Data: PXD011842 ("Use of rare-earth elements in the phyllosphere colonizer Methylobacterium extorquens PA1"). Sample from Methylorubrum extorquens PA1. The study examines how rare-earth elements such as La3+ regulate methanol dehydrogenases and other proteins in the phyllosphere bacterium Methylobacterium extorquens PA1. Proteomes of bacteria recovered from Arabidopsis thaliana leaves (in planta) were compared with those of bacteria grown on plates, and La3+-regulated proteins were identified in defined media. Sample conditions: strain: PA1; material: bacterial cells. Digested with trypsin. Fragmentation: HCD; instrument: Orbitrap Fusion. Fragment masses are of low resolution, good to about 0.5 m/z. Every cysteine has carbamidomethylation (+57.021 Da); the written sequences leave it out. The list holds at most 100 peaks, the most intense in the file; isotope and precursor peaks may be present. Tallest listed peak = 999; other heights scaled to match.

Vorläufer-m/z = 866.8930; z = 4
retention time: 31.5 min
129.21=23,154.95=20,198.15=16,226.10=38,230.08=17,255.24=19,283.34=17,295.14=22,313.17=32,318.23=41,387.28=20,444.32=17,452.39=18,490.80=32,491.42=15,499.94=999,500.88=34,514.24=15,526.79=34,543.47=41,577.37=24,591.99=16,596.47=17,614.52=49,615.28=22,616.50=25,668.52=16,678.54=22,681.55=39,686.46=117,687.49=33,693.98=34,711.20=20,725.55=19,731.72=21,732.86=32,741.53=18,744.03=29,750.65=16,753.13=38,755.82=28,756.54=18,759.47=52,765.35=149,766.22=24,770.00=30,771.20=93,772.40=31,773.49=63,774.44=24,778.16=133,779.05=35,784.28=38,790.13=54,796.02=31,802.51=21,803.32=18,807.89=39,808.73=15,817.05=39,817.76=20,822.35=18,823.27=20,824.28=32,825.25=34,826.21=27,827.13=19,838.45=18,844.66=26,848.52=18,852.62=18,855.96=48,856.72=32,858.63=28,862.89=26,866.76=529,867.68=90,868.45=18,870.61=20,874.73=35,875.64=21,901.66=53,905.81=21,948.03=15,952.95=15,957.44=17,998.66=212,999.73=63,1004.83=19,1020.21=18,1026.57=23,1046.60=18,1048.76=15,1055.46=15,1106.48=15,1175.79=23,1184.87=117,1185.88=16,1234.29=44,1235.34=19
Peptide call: AGTAGEMQKGDAM(ox)KAGEMGGGSGNTGVPGASPAAEGNK [45%]; AGTAGEMQKGDAMKAGEM(ox)GGGSGNTGVPGASPAAEGNK [30%]; AGTAGEM(ox)QKGDAMKAGEMGGGSGNTGVPGASPAAEGNK [20%]
The doubt is over which residue is modified.
From protein: Lipoprotein (KEC54_19145, A0AAX3WDE1) | Location: 43-80 | Taxon: Methylorubrum extorquens
Fragment ions (first sequence):
y3: 318.23
y8 2+: 387.28
y11 2+: 499.94
y7: 686.46
y7 isotope: 687.49
b25-H2O 3+: 765.35
b25 3+: 771.20
y8: 773.49
y8 isotope: 774.44
y9: 844.66
y11: 998.66
y11 isotope: 999.73
b26 2+: 1184.87
b27 2+: 1234.29